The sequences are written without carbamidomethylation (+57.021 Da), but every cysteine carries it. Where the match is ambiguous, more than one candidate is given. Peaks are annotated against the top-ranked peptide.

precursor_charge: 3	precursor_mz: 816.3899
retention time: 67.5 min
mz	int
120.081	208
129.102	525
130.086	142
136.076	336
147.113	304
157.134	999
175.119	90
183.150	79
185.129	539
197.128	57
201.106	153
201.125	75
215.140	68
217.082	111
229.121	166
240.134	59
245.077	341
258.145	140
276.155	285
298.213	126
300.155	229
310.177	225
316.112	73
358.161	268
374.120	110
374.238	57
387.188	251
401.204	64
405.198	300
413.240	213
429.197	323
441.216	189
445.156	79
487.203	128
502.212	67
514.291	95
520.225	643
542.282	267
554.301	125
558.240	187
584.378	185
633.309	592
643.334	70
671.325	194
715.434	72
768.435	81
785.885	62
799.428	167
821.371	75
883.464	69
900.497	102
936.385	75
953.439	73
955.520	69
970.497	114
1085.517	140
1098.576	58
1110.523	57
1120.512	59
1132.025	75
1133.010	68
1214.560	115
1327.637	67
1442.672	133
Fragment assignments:
157.134  a2
185.129  b2
129.102  y1-H2O
245.077  DE internal
136.076  immonium Y
429.197  b4
147.113  y1
358.161  LDE internal
542.282  b5
300.155  b3
310.177  y2
441.216  y3
229.121  LD internal
130.086  y1-NH3
1085.517  y9
1442.672  y12
554.301  y4
1214.560  y10
970.497  y8
217.082  DT internal
514.291  a5
768.435  y6
201.125  LD-CO internal
1132.025  y19++
953.439  y16++
883.464  y7
215.140  TL internal
1327.637  y11
401.204  a4
785.885  y13++
1120.512  b10
197.128  TL-H2O internal
Putative peptide: ALDEIDGYKDLEDSDTLLMYK
How sure: 99%
Also possible: none found
Mods: none; Calculated monoisotopic mass: 2446.1461 Da; Precursor error: +0.7 ppm; Explained intensity: 56%; Backbone bonds with an ion: 16 of 20; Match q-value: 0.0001; Precursor neutral mass: 2446.148 Da; Residues the ladder does not order: A1-L2, D6-Y8, T16-L17

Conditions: Recorded for this sample: organism: Metallosphaera javensis; material: whole cells; treatment: none (host monoculture). Proteolysis was carried out with trypsin. Peptides were fragmented with HCD and the spectra were recorded on Orbitrap Exploris 480.